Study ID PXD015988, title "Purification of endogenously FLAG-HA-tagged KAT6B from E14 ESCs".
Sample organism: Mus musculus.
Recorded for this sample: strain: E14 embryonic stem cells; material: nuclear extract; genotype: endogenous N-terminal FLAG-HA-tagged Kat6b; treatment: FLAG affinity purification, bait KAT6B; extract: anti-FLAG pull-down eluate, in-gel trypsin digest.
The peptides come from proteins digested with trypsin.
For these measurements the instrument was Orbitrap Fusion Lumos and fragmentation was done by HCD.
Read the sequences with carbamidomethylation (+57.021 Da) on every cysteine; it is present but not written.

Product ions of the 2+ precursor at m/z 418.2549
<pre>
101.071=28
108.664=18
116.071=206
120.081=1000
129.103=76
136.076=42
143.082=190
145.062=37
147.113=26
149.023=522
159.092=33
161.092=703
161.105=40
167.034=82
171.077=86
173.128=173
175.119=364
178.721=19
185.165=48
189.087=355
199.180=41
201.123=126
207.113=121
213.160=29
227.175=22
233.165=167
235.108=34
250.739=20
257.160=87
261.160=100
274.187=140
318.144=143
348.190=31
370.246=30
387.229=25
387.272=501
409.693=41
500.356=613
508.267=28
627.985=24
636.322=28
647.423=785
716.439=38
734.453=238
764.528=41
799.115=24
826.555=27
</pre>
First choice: TSFLLVR
Confidence: secure, 99%
Mods: none
Chemical formula: C39H66N10O10
Calculated monoisotopic mass: 834.4963 Da
Share of listed intensity explained: 75%
Cleavages seen: 6 of 6
Protein match: ATP-dependent RNA helicase DDX54 (Ddx54, Q8K4L0)
Location: 312-318
Precursor neutral mass: 834.495 Da
Residues whose order the peaks leave open: none
Peak identities:
* 120.081 = imm F
* 647.423 = y5
* 161.092 = a2
* 500.356 = y4
* 387.272 = y3
* 175.119 = y1
* 189.087 = b2
* 734.453 = y6
* 233.165 = internal-FL-CO
* 318.144 = b3-H2O
* 274.187 = y2
* 207.113 = internal-SF-CO
* 261.160 = internal-FL
* 257.160 = y2-NH3
* 171.077 = b2-H2O
* 185.165 = internal-LV-CO
* 199.180 = internal-LL-CO
* 716.439 = y6-H2O
* 235.108 = internal-SF
* 348.190 = internal-SFL
* 370.246 = y3-NH3
* 213.160 = internal-LV
* 227.175 = internal-LL